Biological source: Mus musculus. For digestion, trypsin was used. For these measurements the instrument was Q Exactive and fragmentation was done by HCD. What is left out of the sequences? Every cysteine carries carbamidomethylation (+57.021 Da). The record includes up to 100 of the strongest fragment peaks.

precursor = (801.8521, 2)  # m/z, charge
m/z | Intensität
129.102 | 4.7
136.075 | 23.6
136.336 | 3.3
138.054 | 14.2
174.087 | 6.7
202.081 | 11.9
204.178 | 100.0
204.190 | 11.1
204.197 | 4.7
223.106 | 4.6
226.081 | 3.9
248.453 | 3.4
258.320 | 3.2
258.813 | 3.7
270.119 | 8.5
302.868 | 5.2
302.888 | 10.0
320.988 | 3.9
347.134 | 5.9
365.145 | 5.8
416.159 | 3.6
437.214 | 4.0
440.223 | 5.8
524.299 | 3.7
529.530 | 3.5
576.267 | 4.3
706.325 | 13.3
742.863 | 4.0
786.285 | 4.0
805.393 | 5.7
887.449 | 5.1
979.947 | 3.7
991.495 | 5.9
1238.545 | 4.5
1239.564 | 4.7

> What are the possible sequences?
NSYSCSVVHEGLHN 99%

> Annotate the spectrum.
136.075 imm Y, 174.087 a2, 202.081 b2, 270.119 y2, 347.134 b3-H2O, 365.145 b3, 437.214 internal HEGL, 440.223 y4, 576.267 y10++, 706.325 y6, 805.393 y7, 991.495 y9, 1238.545 y11

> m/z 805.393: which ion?
m/z 805.393 corresponds to y7, i.e. the last 7 residues (VHEGLHN), charge 1+.

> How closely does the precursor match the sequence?
Expected m/z 801.8519; deviation +0.2 ppm.

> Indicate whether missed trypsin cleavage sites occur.
None.

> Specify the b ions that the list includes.
b2 and b3.